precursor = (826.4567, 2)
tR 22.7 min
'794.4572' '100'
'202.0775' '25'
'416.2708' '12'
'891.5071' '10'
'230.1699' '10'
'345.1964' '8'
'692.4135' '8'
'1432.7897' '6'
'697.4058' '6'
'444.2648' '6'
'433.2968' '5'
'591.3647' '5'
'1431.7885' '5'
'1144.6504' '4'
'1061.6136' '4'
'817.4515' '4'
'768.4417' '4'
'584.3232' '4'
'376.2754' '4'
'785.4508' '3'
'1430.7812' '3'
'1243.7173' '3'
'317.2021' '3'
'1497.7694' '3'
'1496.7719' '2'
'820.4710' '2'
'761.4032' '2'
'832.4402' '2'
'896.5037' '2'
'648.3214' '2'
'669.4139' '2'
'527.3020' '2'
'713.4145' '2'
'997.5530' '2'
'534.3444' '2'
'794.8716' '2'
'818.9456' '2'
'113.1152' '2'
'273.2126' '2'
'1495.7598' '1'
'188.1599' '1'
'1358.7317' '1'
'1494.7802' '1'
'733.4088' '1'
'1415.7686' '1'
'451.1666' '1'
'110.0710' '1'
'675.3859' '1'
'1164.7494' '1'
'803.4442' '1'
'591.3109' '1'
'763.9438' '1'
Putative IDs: {"(tmt)-DVM(ox)GIAQTGTGK(tmt)": "99%"}
Chemical formula: C64[13C]8H124N16[15N]2O23S
Intensity explained: 76%
Cleavages seen: 11 of 11
Neutral mass: 1650.899 Da
Explained peaks: parent-64^2 = 794.4572, a2 = 416.2708, y7 = 891.5071, tag ion = 230.1699, b1 = 345.1964, y5 = 692.4135, b5-64 = 697.4058, b2 = 444.2648, y2 = 433.2968, y4 = 591.3647, y10-64 = 1144.6504, y9 = 1061.6136, parent-18^2 = 817.4515, b6-64 = 768.4417, b4-64 = 584.3232, y1 = 376.2754, y11-64 = 1243.7173, a1 = 317.2021, y6 = 820.4710, b5 = 761.4032, b6 = 832.4402, b7-64 = 896.5037, b4 = 648.3214, b3-64 = 527.3020, b8-64 = 997.5530, y3 = 534.3444, a5 = 733.4088, y5-17 = 675.3859, y6-17 = 803.4442

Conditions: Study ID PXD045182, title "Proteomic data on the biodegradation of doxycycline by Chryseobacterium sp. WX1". Species of origin: Chryseobacterium sp. P567. Sample conditions: strain: WX1; material: cells; time: 24 h; medium: doxycycline degradation medium. The protease used was trypsin. Instrument: Orbitrap Exploris 480, HCD.